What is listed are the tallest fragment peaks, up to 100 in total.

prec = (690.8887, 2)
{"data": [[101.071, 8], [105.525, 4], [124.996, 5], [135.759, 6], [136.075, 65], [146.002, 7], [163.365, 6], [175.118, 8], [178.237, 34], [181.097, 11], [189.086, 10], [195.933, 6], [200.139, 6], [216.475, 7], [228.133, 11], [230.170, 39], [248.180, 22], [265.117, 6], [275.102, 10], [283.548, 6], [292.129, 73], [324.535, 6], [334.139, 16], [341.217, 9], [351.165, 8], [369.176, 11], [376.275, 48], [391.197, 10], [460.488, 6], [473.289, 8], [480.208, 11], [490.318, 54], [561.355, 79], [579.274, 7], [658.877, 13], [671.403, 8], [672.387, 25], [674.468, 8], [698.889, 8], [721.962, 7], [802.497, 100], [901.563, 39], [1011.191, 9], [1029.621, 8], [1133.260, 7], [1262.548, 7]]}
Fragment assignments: 376.275 (y1), 490.318 (y2), 561.355 (y3), 802.497 (y5), 901.563 (y6), 1029.621 (y7), 189.086 (b2), 480.208 (b4), 579.274 (b5), 473.289 (y2-NH3), 671.403 (y4-H2O), 672.387 (y4-NH3), 334.139 (b3-H2O), 200.139 (int(QV-CO)), 228.133 (int(QV)), 265.117 (int(TY)), 292.129 (int(YQ)), 341.217 (int(QVL)), 391.197 (int(YQV)), 101.071 (immonium Q), 136.075 (immonium Y), 230.170 (whole tag)
Suggested sequence: STYQVLQANK[TMT6plex]
Probability correct: 99%
Error: +1.2 ppm
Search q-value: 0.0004
From protein: EGF-like domain-containing protein (LRP2, A0ABI8A380)
Protein positions: 1664-1673
Order not fixed by the main ion series: S1-T2, L6-Q7

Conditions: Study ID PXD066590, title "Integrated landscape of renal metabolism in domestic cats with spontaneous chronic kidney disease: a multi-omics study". The sample was taken from Felis catus. Sample conditions: material: kidney cortex. Enzyme used for proteolysis: trypsin. MS/MS acquired on Orbitrap Fusion Lumos.